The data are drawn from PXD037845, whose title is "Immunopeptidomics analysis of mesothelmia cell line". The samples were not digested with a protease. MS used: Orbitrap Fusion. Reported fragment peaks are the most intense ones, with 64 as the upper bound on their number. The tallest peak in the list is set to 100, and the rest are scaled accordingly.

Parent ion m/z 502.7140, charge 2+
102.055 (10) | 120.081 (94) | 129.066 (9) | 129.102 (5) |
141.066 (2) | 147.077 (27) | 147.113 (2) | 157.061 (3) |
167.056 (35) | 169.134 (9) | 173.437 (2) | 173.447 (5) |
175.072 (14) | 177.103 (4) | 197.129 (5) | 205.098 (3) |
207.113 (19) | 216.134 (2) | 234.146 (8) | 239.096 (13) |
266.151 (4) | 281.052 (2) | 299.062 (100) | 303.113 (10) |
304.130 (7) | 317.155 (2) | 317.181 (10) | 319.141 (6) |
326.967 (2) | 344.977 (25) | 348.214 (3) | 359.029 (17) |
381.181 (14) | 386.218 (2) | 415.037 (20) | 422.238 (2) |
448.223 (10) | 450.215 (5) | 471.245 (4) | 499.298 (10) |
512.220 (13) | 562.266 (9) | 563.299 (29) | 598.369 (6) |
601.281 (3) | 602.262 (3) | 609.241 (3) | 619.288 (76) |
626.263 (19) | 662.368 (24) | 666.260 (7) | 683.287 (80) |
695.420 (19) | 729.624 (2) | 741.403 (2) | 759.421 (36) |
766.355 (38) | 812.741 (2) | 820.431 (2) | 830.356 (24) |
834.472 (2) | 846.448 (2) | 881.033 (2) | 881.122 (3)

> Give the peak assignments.
y(1) +K 147.113 | y(2) +S 234.146 | y(3) +M(+15.99) 381.181 | y(4) +M 512.220 | y(5) +N 626.263 | y(6) +G 683.287 | y(7) +F 830.356 | b(2) +SS 175.072 | y(1)-H2O 129.102 | y(2)-H2O 216.134 | y(3)-CH4SO 317.181 | y(4)-CH4SO 448.223 | y(5)-CH4SO 562.266 | y(5)-NH3 609.241 | y(6)-CH4SO 619.288 | y(6)-NH3 666.260 | y(7)-CH4SO 766.355 | b(2)-H2O 157.061 | b(3)-H2O 304.130 | a(2) 147.077 | internal GNM 303.113 | internal FGN 319.141 | immonium F 120.081

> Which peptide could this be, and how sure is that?
SSFGNMM(+15.99)SK (0.98)

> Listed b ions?
b2.

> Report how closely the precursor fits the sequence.
Referenced to the computed m/z of 502.7124, the error is +3.1 ppm.

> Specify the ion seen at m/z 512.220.
At m/z 512.220: y(4), corresponding to the last 4 residues (MMSK), charge 1+.

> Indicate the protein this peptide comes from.
Pantothenate kinase 1 (PANK1, Q8TE04), residues 495 to 503 (other genes whose proteins hold it: 1).